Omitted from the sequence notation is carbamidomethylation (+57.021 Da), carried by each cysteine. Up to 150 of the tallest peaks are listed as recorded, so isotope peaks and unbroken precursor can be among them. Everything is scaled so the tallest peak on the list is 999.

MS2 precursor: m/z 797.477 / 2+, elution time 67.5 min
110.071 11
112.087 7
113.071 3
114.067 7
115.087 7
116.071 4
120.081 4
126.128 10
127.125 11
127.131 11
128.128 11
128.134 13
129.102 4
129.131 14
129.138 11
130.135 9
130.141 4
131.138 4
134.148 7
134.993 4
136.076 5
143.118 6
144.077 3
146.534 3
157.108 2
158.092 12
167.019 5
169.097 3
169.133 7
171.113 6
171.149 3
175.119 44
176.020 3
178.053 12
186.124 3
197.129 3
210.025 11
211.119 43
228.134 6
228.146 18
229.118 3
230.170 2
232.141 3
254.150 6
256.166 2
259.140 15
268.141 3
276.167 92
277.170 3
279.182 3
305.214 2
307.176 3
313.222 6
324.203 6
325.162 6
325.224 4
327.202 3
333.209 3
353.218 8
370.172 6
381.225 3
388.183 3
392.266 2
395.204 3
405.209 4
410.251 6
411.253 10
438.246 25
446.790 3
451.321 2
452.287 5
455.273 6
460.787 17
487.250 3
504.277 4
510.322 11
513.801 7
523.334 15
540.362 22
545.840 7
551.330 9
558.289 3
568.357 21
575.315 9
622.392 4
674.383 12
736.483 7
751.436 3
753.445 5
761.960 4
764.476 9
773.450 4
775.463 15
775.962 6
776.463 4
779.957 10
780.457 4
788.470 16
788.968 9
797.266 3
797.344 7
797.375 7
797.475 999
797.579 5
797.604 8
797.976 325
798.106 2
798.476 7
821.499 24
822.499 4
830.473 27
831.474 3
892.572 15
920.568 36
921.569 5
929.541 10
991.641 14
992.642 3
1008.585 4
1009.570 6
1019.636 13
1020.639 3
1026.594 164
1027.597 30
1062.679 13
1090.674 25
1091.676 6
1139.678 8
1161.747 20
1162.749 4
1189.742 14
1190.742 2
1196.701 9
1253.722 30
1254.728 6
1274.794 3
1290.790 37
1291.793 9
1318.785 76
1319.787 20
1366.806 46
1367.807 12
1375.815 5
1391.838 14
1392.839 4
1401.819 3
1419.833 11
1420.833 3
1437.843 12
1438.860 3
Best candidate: ARLGGIPVGVVAVETR
Probability: 0.99
PTMs: none | Calculated monoisotopic mass: 1592.9362 Da | Share of listed intensity explained: 87% | Bonds covered: 15 of 15 | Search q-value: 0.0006 | Taxon: Mus musculus | Measured neutral mass: 1592.939 Da | Order not shown by the fragments: none
Ion assignments: 175.12 (y1); 276.17 (y2); 405.21 (y3); 504.28 (y4); 575.32 (y5); 674.38 (y6); 773.45 (y7); 830.47 (y8); 929.54 (y9); 1026.59 (y10); 513.80 (y10^2+); 1139.68 (y11); 1196.70 (y12); 1253.72 (y13); 1366.81 (y14); 761.96 (y15^2+); 228.15 (b2); 455.27 (b5); 568.36 (b6); 764.48 (b8); 821.50 (b9); 411.25 (b9^2+); 920.57 (b10); 460.79 (b10^2+); 1019.64 (b11); 510.32 (b11^2+); 1090.67 (b12); 545.84 (b12^2+); 1189.74 (b13); 1318.79 (b14); 1419.83 (b15); 157.11 (y1-H2O); 158.09 (y1-NH3); 259.14 (y2-NH3); 388.18 (y3-NH3); 487.25 (y4-NH3); 558.29 (y5-NH3); 1008.59 (y10-H2O); 1009.57 (y10-NH3); 753.45 (y15-NH3^2+); 211.12 (b2-NH3); 324.20 (b3-NH3); 381.23 (b4-NH3); 438.25 (b5-NH3); 551.33 (b6-NH3); 1401.82 (b15-H2O); 540.36 (a6); 736.48 (a8); 892.57 (a10); 991.64 (a11); 1062.68 (a12); 1161.75 (a13); 1290.79 (a14); 1391.84 (a15); 788.47 (precursor-H2O^2+); 797.48 (precursor^2+); 143.12 (internal LG-CO); 169.13 (internal PV-CO); 171.11 (internal LG); 197.13 (internal PV); 228.13 (internal LGG); 229.12 (internal VE); 254.15 (internal PVG); 256.17 (internal VGV); 327.20 (internal GVVA); 353.22 (internal PVGV); 452.29 (internal PVGVV); 112.09 (imm R-NH3); 277.17 (y2 isotope); 788.97 (precursor-H2O^2+ isotope); 797.98 (precursor^2+ isotope); 798.48 (precursor^2+ 2nd isotope); 822.50 (b9 isotope); 831.47 (y8 isotope); 921.57 (b10 isotope); 992.64 (a11 isotope); 1020.64 (b11 isotope); 1027.60 (y10 isotope); 1091.68 (b12 isotope); 1162.75 (a13 isotope); 1190.74 (b13 isotope); 1254.73 (y13 isotope); 1291.79 (a14 isotope); 1319.79 (b14 isotope); 1367.81 (y14 isotope); 1392.84 (a15 isotope); 1420.83 (b15 isotope)

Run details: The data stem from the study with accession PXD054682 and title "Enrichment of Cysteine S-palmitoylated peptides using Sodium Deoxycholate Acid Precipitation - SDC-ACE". The study covers Acyrthosiphon pisum and Mus musculus. Sample details: material: tissue membrane protein fraction (pooled TMT mix of six tissues); tmt channels: kidney, heart, brain, liver, brown adipose tissue, white adipose tissue (2 replicates each), tissue mixture; extract: SDC-ACE enriched de-palmitoylated peptides; method: TMTpro labelling, high pH RP fractionation, Orbitrap Exploris 480, HCD; fraction: high pH fraction 01. The peptides come from proteins digested with trypsin. Fragmentation | HCD.